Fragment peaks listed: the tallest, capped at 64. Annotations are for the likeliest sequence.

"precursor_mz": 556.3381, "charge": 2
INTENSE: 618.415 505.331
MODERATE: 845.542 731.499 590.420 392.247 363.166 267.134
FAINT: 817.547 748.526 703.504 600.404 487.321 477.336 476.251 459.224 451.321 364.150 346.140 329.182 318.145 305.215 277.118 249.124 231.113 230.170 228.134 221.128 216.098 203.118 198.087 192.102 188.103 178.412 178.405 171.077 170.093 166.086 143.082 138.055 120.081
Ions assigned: y1 +F at 166.086 | y2 +T at 267.134 | b1 +[TMTpro]-S at 392.247 | b2 +L at 505.331 | b3 +I at 618.415 | b4 +I at 731.499 | b5 +N at 845.542 | y2-H2O at 249.124 | y3-H2O at 363.166 | y3-NH3 at 364.150 | y4-H2O at 476.251 | b2-H2O at 487.321 | b3-H2O at 600.404 | a2 at 477.336 | a3 at 590.420 | a4 at 703.504 | a5 at 817.547 | int NT-CO at 188.103 | int NT-H2O at 198.087 | int NT at 216.098 | int IN at 228.134 | int INT at 329.182 | imm F at 120.081 | cleaved tag at 305.215
Proposed sequence: [TMTpro]-SLIINTF
Confidence: very strong
PTMs: a TMTpro tag on the N-terminus; Calculated mass: 1110.6610 Da; Precursor mass error: +0.6 ppm; Bond coverage: 6 of 6; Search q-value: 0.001; Measured neutral mass: 1110.662 Da

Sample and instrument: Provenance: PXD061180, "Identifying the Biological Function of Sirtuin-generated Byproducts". The sample comes from Homo sapiens. Experimental condition: strain: HCT116; material: cell lysate; extract: soluble fraction after 48-58 °C heat gradient; multiplexed treatments: water control, O-acetyl-ADP-ribose, ADP-ribose, nicotinamide, NAD, AMP (1 mM each). Protease used: trypsin. The fragmentation method was HCD, and the measurements were made on Orbitrap Fusion Lumos.